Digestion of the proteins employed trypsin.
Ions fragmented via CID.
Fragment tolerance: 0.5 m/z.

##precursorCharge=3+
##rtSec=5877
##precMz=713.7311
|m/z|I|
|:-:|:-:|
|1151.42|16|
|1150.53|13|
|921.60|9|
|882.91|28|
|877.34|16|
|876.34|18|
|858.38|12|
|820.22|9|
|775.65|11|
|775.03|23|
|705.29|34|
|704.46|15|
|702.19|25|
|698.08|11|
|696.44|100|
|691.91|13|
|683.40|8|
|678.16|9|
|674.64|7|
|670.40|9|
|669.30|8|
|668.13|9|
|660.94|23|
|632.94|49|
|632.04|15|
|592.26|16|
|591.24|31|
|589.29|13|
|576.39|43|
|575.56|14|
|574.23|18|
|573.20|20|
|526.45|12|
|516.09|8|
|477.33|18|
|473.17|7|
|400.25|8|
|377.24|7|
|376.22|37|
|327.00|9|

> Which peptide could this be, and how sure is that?
(+229.16)-IDFSDIMVLGDINTK(+229.16)
Match probability: 99%

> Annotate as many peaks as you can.
376.22 [y1], 477.33 [y2], 591.24 [y3], 704.46 [y4], 876.34 [y6], 526.45 [b7++], 1150.53 [b8], 575.56 [b8++], 660.94 [b10++], 775.03 [b12++], 882.91 [b14++], 573.20 [y3-H2O], 858.38 [y6-H2O], 377.24 [y1 isotope], 592.26 [y3 isotope]

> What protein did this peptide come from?
Solute carrier family 12 member 2 (SLC12A2, P55011), residues 1081 to 1095.

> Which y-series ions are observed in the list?
y1, y2, y3, y4 and y6.